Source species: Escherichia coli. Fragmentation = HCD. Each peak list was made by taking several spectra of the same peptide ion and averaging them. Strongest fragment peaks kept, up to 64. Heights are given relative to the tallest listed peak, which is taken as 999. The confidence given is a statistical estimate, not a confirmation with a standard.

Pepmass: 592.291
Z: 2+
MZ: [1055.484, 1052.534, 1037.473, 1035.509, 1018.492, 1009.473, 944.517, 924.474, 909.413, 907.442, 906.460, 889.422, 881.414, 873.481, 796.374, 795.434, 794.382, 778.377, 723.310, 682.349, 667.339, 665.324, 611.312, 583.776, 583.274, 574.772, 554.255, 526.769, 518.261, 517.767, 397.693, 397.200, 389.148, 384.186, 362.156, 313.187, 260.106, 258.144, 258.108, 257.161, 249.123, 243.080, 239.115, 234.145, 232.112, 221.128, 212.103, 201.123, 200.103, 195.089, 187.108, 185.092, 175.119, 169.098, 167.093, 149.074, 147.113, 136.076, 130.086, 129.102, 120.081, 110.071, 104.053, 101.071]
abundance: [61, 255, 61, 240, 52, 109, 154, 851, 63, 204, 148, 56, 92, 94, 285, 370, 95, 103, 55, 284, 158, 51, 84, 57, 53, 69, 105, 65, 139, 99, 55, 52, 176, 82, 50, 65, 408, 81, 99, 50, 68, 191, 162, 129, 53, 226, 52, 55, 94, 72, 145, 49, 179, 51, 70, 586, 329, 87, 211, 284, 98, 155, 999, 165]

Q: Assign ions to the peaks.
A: y1 +K-(na) (169.098); y3 +SQ (384.186); y5 +QV (611.312); y6 +A (682.349); y7 +L (795.434); y8 +E (924.474); y9 +Q (1052.534); y9 2+ (526.769); b2 +MQ (260.106); b3 +E (389.148); y6-NH3 (665.324); y8-H2O (906.460); y8-NH3 (907.442); y9-NH3 (1035.509); y9-H2O 2+ (517.767); y9-NH3 2+ (518.261); b2-NH3 (243.080); a2 (232.112); p-NH3 2+ (583.776); internal-VS (187.108); internal-AQ (200.103); internal-QE (258.108); internal-LAQ (313.187); imm(Q) (101.071); imm(M) (104.053)

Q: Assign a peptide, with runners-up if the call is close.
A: MQELAQVSQK with a sodium ion in place of a proton (+21.982 Da) (unlocalised), probability 99%

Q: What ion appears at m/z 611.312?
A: That's y5 at m/z 611.312, in other words the last 5 residues (QVSQK), charge 1+.